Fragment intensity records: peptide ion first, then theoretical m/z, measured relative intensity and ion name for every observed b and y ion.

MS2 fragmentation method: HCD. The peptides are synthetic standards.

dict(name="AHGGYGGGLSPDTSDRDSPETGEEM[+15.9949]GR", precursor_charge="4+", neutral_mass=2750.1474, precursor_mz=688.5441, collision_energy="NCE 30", Mz=np.array([175.119,209.103,232.140,254.613,266.125,300.630,319.134,323.146,329.141,347.645,379.176,385.683,398.169,429.199,477.725,486.210,508.218,511.216,543.231,554.732,585.762,600.253,629.278,632.262,637.261,657.274,661.273,690.296,694.282,747.810,770.358,791.326,795.330,810.343,822.356,841.850,857.390,865.872,899.363,914.398,924.373,947.890,978.920,991.406,1021.425,1108.458]), i=np.array([1,14,3,1,3,1,1,2,4,2,5,6,8,22,1,7,10,8,4,1,1,6,4,64,7,74,10,8,20,3,53,13,17,8,1,31,38,4,28,1,3,100,5,15,3,4]), ion=["y1","b2","y2","y4^2","b3","b7^2","y5^2","b4","b8^2","y6^2","y3","b9^2","y7^2","b10^2","b11^2","b5","y4","y9^2","b6","y10^2","b13^2","b7","b14^2","y17^3","y5","b8","y18^3","y12^2","y6","y13^2","b9","y14^2","y7","y23^3","b17^2","y15^2","b10","b18^2","y16^2","b19^2","y8","y17^2","b20^2","y18^2","y9","y10"])

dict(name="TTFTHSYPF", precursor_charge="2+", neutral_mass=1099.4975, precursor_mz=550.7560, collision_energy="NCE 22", Mz=np.array([166.086,203.103,263.139,350.171,419.690,426.202,449.708,451.219,468.217,500.232,513.234,588.278,650.293,675.310,751.341,838.373,898.409,935.426,999.457]), i=np.array([3,18,100,1,3,2,3,1,15,2,1,2,1,4,4,59,24,1,2]), ion=["y1","b2","y2","b3","b7^2","y3","y7^2","b4","b8^2","y8^2","y4","b5","y5","b6","y6","b7","y7","b8","y8"])

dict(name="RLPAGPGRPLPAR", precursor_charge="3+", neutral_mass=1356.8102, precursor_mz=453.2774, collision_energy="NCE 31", Mz=np.array([175.119,184.126,270.192,277.176,343.209,403.243,432.264,438.282,451.770,456.293,460.775,495.304,496.293,508.312,544.820,553.346,592.357,601.362,649.378]), i=np.array([74,3,13,8,26,79,8,14,4,6,4,41,10,45,80,100,58,56,10]), ion=["y1","b3^2","b2","y5^2","y3","b8^2","y8^2","b4","b9^2","y4","y9^2","b5","y10^2","b10^2","y11^2","y5","b6","y12^2","b7"])

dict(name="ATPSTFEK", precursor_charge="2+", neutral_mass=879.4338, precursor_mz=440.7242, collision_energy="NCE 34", Mz=np.array([147.113,173.092,276.155,354.682,405.206,423.224,524.271,605.293,611.304,708.356,734.336]), i=np.array([48,40,16,97,15,27,32,18,89,100,4]), ion=["y1","b2","y2","y6^2","y7^2","y3","y4","b6","y5","y6","b7"])

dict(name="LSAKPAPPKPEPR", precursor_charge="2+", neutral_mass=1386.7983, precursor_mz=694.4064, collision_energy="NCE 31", Mz=np.array([175.119,201.123,272.172,400.255,410.737,494.782,497.308,498.267,558.824,558.830,568.345,594.348,637.864,723.415,820.468,890.546,891.505,988.557,1116.641,1116.652]), i=np.array([1,1,20,3,10,6,2,3,7,7,5,3,3,3,23,1,5,100,9,9]), ion=["y1","b2","y2","b4","y7^2","y9^2","b5","y4","b11^2","y10^2","b6","y11^2","y12^2","y6","y7","b9","y8","y9","b11","y10"])